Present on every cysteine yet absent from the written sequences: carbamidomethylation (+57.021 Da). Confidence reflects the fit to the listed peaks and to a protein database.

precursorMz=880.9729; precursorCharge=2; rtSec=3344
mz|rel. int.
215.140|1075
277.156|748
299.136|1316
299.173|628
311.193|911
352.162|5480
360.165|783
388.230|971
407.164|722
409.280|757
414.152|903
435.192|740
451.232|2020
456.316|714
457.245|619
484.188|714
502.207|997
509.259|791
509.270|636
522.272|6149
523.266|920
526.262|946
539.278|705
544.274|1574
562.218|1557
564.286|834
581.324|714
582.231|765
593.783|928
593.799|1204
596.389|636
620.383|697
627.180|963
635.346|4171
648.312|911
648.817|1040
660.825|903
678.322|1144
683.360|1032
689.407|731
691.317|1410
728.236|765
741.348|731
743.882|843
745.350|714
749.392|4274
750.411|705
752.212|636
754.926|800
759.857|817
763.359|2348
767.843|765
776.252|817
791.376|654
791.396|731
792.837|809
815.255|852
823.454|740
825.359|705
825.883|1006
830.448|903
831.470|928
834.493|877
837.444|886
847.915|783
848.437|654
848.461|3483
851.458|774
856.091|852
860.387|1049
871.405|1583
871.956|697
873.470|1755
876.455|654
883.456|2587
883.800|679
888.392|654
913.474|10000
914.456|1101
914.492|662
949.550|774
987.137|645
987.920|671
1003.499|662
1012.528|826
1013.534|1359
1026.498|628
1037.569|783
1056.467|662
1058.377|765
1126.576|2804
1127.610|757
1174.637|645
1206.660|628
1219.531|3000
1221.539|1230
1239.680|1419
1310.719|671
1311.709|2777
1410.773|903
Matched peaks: y3 at 388.230 | y8 at 913.474 | y8 2+ at 457.245 | y9 at 1012.528 | y10 at 1126.576 | y11 at 1239.680 | y12 at 1310.719 | y14 2+ at 754.926 | y15 2+ at 823.454 | b3 at 352.162 | b4 at 451.232 | b5 at 522.272 | b6 at 635.346 | b7 at 749.392 | b8 at 848.461 | b8-H2O at 830.448 | precursor-H2O 2+ at 871.956 | internal ALN at 299.173
First choice: DHVVALNVPADEIVNR
Estimated probability: 0.99
Mass error: +5.4 ppm
Cleavages seen: 9 of 15
Stretches of unproven order: P9-I13, V14-R16

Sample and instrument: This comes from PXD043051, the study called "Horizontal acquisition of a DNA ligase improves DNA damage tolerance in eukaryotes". The sample was obtained from Adineta vaga. Sample conditions: material: whole animal soluble protein extract. Proteolysis: trypsin. Instrument used: timsTOF Pro.